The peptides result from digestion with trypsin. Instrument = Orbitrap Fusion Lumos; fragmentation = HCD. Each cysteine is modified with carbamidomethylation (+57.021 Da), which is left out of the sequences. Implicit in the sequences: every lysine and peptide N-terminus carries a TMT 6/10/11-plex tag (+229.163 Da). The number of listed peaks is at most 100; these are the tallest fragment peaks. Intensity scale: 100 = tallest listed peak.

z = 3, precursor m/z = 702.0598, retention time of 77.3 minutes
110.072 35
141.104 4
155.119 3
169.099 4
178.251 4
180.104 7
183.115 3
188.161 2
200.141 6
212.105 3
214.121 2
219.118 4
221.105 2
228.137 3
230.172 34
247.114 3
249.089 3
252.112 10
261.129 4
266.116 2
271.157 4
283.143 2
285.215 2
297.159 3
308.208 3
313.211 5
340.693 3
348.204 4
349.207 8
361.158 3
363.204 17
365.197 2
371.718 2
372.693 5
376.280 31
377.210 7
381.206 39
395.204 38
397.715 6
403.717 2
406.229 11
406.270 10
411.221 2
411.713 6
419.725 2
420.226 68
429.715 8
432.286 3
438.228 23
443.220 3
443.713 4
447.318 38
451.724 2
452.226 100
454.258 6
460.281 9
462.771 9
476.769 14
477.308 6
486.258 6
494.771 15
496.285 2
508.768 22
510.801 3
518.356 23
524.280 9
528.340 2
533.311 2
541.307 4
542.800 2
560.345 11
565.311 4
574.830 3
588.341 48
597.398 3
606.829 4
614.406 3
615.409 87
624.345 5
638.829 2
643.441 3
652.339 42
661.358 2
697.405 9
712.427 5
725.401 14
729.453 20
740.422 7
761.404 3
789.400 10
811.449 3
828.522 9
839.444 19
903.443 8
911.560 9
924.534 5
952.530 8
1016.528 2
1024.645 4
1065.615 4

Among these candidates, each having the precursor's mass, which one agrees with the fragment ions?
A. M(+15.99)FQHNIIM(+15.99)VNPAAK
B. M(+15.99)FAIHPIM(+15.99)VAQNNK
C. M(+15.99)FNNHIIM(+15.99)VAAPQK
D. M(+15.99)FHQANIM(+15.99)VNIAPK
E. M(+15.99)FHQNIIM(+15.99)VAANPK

Answer: A
Series b and y, matched ions: 18 for A, 3 for B, 3 for C, 5 for D and 13 for E.

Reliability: 0.99
Ions assigned:
mz,ion
452.226,b5++
615.409,y4
588.341,b3-CH4SO
652.339,b3
395.204,b4++
447.318,y2
110.072,immonium H
230.172,tag ion
376.280,y1
518.356,y3
508.768,b6++
729.453,y5
839.444,b5-CH4SO
725.401,b4-CH4SO
789.400,b4
252.112,int. HN
828.522,y6
524.280,b2
911.560,y7-CH4SO
460.281,b2-CH4SO
903.443,b5
952.530,b6-CH4SO
377.210,b1
200.141,int. NI-CO
624.345,a3
712.427,y5-NH3
169.099,int. PA
261.129,int. IM(+15.99)
443.713,b5-NH3++
1024.645,y8-CH4SO
219.118,int. M(+15.99)V-CO
565.311,b7++
141.104,int. PA-CO
1065.615,b7-CH4SO
597.398,y4-H2O
443.220,b5-H2O++
212.105,int. NP
308.208,y4++
247.114,int. M(+15.99)V
228.137,int. NI
361.158,int. M(+15.99)VN
761.404,a4
1016.528,b6
214.121,int. VN
365.197,int. HNI
496.285,a2
283.143,int. NPA
638.829,b8++